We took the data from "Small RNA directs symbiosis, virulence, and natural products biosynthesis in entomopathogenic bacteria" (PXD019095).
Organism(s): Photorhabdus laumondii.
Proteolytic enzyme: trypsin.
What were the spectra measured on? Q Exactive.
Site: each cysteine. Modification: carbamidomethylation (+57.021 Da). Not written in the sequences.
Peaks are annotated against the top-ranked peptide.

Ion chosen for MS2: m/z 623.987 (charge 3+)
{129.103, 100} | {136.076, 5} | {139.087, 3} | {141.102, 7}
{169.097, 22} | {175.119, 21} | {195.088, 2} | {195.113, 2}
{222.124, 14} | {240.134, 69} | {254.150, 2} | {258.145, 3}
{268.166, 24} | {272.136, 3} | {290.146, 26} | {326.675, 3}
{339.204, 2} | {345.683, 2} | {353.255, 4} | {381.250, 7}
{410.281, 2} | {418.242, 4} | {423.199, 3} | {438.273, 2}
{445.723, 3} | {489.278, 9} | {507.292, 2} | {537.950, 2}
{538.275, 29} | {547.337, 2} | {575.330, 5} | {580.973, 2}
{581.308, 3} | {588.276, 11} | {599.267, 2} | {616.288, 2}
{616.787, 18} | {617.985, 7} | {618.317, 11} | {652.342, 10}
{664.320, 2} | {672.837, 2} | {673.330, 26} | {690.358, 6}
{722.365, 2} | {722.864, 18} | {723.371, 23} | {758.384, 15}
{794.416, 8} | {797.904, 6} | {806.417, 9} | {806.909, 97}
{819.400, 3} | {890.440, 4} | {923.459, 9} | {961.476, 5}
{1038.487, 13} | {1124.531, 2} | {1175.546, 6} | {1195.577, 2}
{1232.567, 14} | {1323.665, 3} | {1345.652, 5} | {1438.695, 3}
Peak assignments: 175.119 (y1 +R) | 290.146 (y2 +N(deam)) | 418.242 (y3 +K) | 489.278 (y4 +A) | 652.342 (y5 +Y) | 326.675 (y5 2+) | 794.416 (y7 +AA) | 923.459 (y8 +E) | 1038.487 (y9 +D) | 1175.546 (y10 +H) | 588.276 (y10 2+) | 1232.567 (y11 +G) | 616.787 (y11 2+) | 1345.652 (y12 +L) | 673.330 (y12 2+) | 722.864 (y13 2+ +V) | 758.384 (y14 2+ +A) | 806.909 (y15 2+ +P) | 538.275 (y15 3+) | 580.973 (y16 3+ +K) | 258.145 (b2 +EK) | 272.136 (y2-H2O) | 664.320 (y12-H2O 2+) | 797.904 (y15-H2O 2+) | 240.134 (b2-H2O) | 169.097 (b3-H2O 2+) | 507.292 (b5-H2O) | 254.150 (b5-H2O 2+) | 339.204 (b7-H2O 2+) | 617.985 (parent-H2O 3+) | 618.317 (parent-NH3 3+) | 195.088 (int. GH) | 268.166 (int. PAV) | 381.250 (int. PAVL) | 423.199 (int. LGHD) | 438.273 (int. PAVLG) | 575.330 (int. PAVLGH) | 136.076 (Y immonium) | 581.308 (y16 3+ M+1) | 723.371 (y13 2+ M+1)
Possible sequences:
1) EKPAVLGHDEAAYAKN(deam)R, very strong, 99%
Mods: deamidation on N16; Cleavages seen: 15 of 16; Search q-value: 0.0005; Measured neutral mass: 1868.939 Da